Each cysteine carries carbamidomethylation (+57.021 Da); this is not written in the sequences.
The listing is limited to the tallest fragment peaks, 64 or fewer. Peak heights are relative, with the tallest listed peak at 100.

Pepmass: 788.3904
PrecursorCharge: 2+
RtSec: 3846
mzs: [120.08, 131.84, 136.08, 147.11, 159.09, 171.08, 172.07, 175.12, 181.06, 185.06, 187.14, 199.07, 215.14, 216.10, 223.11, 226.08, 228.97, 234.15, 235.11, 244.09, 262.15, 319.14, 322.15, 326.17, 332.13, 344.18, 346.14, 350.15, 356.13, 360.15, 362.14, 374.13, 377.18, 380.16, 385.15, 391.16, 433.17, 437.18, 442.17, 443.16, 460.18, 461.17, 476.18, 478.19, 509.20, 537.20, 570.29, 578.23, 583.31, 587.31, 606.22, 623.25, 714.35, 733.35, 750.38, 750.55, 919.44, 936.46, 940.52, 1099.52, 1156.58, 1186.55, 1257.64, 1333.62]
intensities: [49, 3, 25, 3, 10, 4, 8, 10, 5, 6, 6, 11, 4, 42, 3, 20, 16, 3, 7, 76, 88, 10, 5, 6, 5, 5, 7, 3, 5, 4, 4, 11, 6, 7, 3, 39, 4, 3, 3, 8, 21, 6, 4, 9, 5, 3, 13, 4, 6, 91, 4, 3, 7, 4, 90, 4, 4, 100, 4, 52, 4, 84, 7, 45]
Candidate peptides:
- NGFTDTLIMSYSVK (highly likely)
Calculated mass: 1574.7650 Da
Matched intensity: 12%
Peak annotations:
F immonium 120.08
Y immonium 136.08
y1 147.11
b2 172.07
b3 319.14
y10-NH3 2+ 570.29
y5 583.31
y6 714.35
y8 940.52
y10 1156.58
y11 1257.64
Probably mixed in: NEFSYWYPLDSR [z=2] - y1 175.12, b2 244.09, y2 262.15, y3 377.18, b3 391.16, b4 478.19, y5 587.31, y6 750.38, y7 936.46, y8 1099.52, y9 1186.55, y10 1333.62

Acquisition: Sample conditions: organism: Metallosphaera javensis; material: whole cells; treatment: none (host monoculture). Proteolysis: trypsin. MS2 spectra: HCD, acquired on Orbitrap Exploris 480.